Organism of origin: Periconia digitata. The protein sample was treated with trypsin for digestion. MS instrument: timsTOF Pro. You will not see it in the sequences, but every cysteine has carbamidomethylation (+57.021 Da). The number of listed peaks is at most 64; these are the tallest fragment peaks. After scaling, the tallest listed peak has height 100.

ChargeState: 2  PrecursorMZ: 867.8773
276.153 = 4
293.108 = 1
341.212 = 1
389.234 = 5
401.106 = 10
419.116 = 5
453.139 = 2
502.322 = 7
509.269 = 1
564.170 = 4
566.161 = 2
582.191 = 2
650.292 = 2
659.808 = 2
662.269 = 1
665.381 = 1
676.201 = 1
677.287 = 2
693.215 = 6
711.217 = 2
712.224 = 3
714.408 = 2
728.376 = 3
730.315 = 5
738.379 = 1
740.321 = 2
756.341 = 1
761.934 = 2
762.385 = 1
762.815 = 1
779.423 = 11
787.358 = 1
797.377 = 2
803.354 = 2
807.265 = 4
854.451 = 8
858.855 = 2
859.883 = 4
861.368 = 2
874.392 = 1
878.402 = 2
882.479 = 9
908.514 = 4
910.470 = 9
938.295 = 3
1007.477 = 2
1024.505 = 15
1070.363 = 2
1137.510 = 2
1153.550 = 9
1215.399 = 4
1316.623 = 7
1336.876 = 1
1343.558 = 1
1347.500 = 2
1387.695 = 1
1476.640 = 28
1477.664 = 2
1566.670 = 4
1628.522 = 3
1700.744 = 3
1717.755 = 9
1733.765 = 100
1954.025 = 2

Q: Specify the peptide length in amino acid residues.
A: The peptide is 13 residues long.

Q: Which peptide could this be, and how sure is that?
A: EECYENMNYLIEK, probability 90%

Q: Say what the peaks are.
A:
y11	1476.640
y8	1024.505
y6	779.423
b3-18	401.106
y7	910.470
y9	1153.550
y4	502.322
y10	1316.623
b5-18	693.215
y3	389.234
b3	419.116
y11-17(2+)	730.315
b9-18	1215.399
y2	276.153
b6-18	807.265
b4-18	564.170
b7-18	938.295
b4	582.191
y12(2+)	803.354
b8	1070.363
internal-ECY	453.139
y10-17(2+)	650.292
b5	711.217
prec-18(2+)	858.855
y8-17	1007.477
y5	665.381
y6-17	762.385

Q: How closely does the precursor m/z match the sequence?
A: Calculated m/z: 867.8711; error: +7.1 ppm.